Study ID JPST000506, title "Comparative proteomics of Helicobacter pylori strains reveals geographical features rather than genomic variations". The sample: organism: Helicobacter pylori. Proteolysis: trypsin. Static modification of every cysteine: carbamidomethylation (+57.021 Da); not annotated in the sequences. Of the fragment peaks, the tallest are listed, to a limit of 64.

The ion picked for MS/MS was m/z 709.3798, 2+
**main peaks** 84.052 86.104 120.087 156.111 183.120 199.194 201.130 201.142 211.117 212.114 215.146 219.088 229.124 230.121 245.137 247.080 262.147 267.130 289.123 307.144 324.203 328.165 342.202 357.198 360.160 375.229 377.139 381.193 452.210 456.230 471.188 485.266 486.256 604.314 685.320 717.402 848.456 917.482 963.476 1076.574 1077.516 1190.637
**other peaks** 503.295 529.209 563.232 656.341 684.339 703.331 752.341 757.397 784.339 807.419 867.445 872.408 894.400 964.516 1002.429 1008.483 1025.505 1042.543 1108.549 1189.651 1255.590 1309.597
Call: EVLLDMLTQLDK
Conf.: 45%
Runners-up: EVILDMLTQLDK, probability 45%
The sequence fits with Ile and with Leu.
Measured neutral mass: 1416.745 Da
Identified fragments (first sequence):
m/z 375.229: y3
m/z 717.402: y6
m/z 848.456: y7
m/z 963.476: y8
m/z 1076.574: y9
m/z 1189.651: y10
m/z 342.202: b3
m/z 485.266: y4-H2O
m/z 486.256: y4-NH3